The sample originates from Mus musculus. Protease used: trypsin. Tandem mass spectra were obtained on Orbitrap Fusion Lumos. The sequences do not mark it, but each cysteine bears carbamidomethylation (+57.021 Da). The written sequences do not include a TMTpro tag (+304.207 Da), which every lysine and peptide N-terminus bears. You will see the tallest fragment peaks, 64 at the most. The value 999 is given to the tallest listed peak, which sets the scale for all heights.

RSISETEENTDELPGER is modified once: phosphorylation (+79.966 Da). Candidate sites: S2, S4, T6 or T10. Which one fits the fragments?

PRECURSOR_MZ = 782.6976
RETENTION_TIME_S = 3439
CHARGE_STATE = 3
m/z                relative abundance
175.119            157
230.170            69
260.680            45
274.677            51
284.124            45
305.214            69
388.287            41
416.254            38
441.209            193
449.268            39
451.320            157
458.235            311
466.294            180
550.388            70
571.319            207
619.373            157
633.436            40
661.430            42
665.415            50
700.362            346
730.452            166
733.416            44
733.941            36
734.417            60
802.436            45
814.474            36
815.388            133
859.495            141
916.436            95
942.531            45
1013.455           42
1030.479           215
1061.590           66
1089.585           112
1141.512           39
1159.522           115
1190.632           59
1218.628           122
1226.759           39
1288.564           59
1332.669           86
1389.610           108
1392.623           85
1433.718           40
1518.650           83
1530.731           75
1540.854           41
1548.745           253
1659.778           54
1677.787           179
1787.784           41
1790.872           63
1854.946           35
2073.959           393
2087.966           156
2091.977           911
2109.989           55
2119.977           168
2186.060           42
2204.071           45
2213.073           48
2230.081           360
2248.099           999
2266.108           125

Site = S4; peptide = RSIS[Phospho]ETEENTDELPGER. Localization to S4 is in line with b2 2+ at 274.677 and b3 at 661.430; localization to S2 is not. Fits S4, not T6: y12 at 1389.610 and y13 at 1518.650. Agreement with y9 at 1030.479, y10 at 1159.522 and y12 at 1389.610 is found for S4 but not for T10.

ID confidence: 98%
Ion assignments: y1 175.12, y4 458.24, y5 571.32, y6 700.36, y7 815.39, y8 916.44, y9 1030.48, y10 1159.52, y11 1288.56, y12 1389.61, y13 1518.65, b2 2+ 274.68, b3 661.43, y4-NH3 441.21, y9-NH3 1013.46, y10-H2O 1141.51, y16-H3PO4 1787.78, b4-H3PO4 730.45, b5-H3PO4 859.50, b7-H3PO4 1089.59, b8-H3PO4 1218.63, b9-H3PO4 1332.67, b10-H3PO4 1433.72, b11-H3PO4 1548.75, b12-H3PO4 1677.79, b13-H3PO4 1790.87, a3 633.44, int(PGE) 284.12, tag ion 305.21